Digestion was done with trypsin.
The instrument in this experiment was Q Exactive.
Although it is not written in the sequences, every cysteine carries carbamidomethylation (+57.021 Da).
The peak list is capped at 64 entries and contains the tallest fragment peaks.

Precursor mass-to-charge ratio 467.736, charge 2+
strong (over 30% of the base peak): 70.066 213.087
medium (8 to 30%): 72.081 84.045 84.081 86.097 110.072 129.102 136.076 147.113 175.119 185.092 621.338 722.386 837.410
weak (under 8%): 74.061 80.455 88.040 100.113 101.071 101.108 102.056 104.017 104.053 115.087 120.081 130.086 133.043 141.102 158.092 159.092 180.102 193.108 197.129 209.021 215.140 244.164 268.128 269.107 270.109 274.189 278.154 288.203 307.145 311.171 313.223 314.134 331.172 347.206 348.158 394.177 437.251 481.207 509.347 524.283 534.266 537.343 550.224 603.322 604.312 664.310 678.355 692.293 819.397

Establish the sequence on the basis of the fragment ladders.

The precursor's neutral mass is 933.457 Da, given m/z 467.736 and charge 2+.

Here is the y series, read from the C-terminus and starting from water plus a proton (19.018):
y1 175.119: +156.101 = R
y2 274.189: +99.070 = V
y3 437.251: +163.062 = Y
y4 524.283: +87.032 = S
y5 621.338: +97.055 = P
y6 722.386: +101.048 = T
y7 837.410: +115.024 = D
Gap between the last y ion and the whole peptide (MH+): 97.05 = P

b series, read from the N-terminus, beginning at a proton (1.007):
b2 213.087: +212.080 = a gap, perhaps D + P
b3 314.134: +101.047 = T

The match is the peptide PDTPSYVR. Its calculated mass is 933.456 Da.

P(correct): 0.99
Explained peaks: immonium P (70.07), immonium V (72.08), immonium T (74.06), immonium D (88.04), immonium Y (136.08), y1-NH3+ (158.09), y1+ (175.12), a2+ (185.09), b2+ (213.09), y2+ (274.19), y5++ (311.17), b3+ (314.13), int(PSY) (348.16), y3+ (437.25), y4+ (524.28), y5-H2O+ (603.32), y5-NH3+ (604.31), y5+ (621.34), y6+ (722.39), y7-H2O+ (819.40), y7+ (837.41)